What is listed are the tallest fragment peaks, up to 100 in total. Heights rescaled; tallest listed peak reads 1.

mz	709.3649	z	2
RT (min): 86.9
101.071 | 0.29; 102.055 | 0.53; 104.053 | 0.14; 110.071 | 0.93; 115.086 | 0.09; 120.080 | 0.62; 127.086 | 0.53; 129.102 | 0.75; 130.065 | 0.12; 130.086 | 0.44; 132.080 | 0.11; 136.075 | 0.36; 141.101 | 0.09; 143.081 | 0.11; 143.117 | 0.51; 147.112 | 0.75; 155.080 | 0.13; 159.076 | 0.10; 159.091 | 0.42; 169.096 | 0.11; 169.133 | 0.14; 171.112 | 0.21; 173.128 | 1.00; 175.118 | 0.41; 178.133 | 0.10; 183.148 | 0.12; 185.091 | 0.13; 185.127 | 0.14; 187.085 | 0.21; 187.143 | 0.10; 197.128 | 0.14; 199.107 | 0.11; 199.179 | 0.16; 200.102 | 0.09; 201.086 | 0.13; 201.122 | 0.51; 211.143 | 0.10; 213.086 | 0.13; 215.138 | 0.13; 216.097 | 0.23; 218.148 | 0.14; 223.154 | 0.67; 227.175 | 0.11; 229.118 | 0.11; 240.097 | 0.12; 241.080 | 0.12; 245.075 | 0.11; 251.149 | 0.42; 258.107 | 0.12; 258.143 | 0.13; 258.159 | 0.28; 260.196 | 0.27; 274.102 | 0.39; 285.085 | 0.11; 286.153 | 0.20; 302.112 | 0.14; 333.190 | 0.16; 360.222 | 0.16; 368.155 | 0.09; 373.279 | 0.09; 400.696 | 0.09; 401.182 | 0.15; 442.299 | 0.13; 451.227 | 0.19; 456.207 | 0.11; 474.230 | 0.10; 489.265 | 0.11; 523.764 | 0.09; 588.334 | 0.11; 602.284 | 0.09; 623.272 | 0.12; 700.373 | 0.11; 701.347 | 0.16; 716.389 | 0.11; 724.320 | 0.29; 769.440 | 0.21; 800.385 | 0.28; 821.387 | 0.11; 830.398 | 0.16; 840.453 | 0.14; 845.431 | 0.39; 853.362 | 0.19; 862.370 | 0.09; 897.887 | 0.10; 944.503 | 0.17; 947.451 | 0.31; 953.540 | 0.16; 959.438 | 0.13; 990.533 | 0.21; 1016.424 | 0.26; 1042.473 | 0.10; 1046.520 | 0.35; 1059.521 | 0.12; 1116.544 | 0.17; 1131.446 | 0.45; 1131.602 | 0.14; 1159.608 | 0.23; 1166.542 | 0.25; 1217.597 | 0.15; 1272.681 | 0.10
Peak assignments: 101.071 -> Imm-Q, 102.055 -> Imm-E, 129.102 -> y1-H2O, 130.086 -> y1-NH3, 147.112 -> y1, 173.128 -> a2, 201.122 -> b2, 218.148 -> y2, 274.102 -> int(TGD), 360.222 -> y4, 456.207 -> b5-H2O, 489.265 -> y5, 588.334 -> y6, 716.389 -> y7, 830.398 -> b8, 845.431 -> y8, 944.503 -> y9, 1059.521 -> y10, 1116.544 -> y11, 1217.597 -> y12
First choice: SLTGDVEQVEAAAK [confident, 99%]
Precursor mass error: +4.0 ppm
Backbone bonds with an ion: 11 of 13
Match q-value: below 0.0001
Source protein: Cleavage and polyadenylation specificity factor subunit 3 (CPSF3, A0A671UCW0)
Location: 539-552
Organism: Sparus aurata
Residues the ladder does not order: S1-L2
Likely also present: VWDYETGDFER [z=2] - 175.118 -> y1, 286.153 -> b2, 401.182 -> b3, 451.227 -> y3, 623.272 -> y5, 724.320 -> y6, 853.362 -> y7, 1016.424 -> y8, 1131.446 -> y9

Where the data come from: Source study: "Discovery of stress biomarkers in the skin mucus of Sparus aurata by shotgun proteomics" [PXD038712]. Material from Sparus aurata was analysed. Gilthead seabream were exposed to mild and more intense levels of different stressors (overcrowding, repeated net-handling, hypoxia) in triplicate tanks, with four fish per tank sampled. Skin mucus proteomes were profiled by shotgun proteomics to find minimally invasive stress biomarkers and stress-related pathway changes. Experimental condition: material: skin mucus; treatment: hypoxia. Digestion protease: trypsin. The data come from Q Exactive.